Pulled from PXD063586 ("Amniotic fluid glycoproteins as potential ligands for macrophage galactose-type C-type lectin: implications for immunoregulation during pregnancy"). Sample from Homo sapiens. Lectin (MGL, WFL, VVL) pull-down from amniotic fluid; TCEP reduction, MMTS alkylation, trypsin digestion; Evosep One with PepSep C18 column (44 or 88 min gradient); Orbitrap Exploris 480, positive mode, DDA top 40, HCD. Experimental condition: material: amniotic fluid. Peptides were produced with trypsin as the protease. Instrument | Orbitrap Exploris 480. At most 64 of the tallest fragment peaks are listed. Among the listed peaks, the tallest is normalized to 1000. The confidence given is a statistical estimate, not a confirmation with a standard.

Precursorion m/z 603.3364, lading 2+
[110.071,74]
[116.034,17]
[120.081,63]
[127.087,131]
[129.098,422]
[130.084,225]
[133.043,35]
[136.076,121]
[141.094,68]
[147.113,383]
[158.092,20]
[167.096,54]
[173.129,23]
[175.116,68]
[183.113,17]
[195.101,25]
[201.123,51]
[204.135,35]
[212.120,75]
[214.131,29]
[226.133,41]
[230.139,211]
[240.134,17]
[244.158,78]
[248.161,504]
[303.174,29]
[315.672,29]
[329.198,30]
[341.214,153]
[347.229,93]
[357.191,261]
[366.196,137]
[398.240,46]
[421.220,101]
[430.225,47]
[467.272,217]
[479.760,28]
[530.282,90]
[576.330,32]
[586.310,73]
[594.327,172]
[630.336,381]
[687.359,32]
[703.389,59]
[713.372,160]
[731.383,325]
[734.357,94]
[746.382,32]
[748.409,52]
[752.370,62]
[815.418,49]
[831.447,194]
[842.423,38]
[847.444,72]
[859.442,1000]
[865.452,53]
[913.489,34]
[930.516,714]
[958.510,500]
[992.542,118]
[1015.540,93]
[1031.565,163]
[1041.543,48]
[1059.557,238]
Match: [Carbamidomethyl]-RPGVYTQVTK
Estimated probability: 0.60
Precursor neutral mass: 1204.658 Da
Annotated peaks:
130.084: y1-17
136.076: Imm-Y
147.113: y1
173.129: internal VT-28
183.113: internal VT-18
201.123: internal VT
214.131: b1
248.161: y2
315.672: b5^2
347.229: y3
357.191: b6-18^2
366.196: b6^2
421.220: b7-18^2
430.225: b7^2
467.272: b4
479.760: b8^2
530.282: b9^2
576.330: y5
594.327: parent-18^2
630.336: b5
703.389: a6
713.372: b6-18
731.383: b6
831.447: a7
842.423: b7-17
859.442: b7
930.516: a8
958.510: b8
992.542: y9
1031.565: a9
1041.543: b9-18
1059.557: b9